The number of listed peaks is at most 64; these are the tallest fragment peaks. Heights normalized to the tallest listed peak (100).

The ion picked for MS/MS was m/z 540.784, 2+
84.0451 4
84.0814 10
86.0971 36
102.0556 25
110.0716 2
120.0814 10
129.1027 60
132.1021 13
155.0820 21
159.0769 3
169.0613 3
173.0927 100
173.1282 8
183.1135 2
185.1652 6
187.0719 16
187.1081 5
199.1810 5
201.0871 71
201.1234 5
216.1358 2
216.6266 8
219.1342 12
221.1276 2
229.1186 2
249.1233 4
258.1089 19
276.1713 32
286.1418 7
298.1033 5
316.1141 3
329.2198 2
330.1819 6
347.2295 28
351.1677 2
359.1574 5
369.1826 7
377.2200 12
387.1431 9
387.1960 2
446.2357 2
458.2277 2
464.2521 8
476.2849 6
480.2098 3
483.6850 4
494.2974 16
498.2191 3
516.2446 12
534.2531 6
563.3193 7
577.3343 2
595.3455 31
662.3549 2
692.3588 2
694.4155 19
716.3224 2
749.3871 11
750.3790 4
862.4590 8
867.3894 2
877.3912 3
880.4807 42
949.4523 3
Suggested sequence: AEGEVTFKSI
Reliability: high
Modifications: none
Calculated mass: 1079.5499 Da
Share of listed intensity explained: 72%
Cleavages seen: 8 of 9
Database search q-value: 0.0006
Precursor neutral mass: 1079.553 Da
Ion assignments:
84.0451: immonium E-H2O
84.0814: immonium K-NH3
86.0971: immonium L/I
102.0556: immonium E
120.0814: immonium F
132.1021: y1
159.0769: EG-CO internal
169.0613: EG-H2O internal
173.0927: a2
187.0719: EG internal
201.0871: b2
201.1234: y2-H2O
216.1358: KS internal
219.1342: y2
221.1276: TF-CO internal
229.1186: EV internal
249.1233: TF internal
258.1089: b3
276.1713: FK internal
286.1418: GEV internal
298.1033: EGE-H2O internal
316.1141: EGE internal
329.2198: y3-H2O
347.2295: y3
377.2200: TFK internal
464.2521: TFKS internal
476.2849: y4-H2O
494.2974: y4
577.3343: y5-H2O
595.3455: y5
694.4155: y6
716.3224: b7-H2O
880.4807: y8

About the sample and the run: Species sampled: Homo sapiens. Recorded for this sample: extract: MHC class I immunoprecipitated peptides. Protease: none. Spectra were acquired on orbitrap.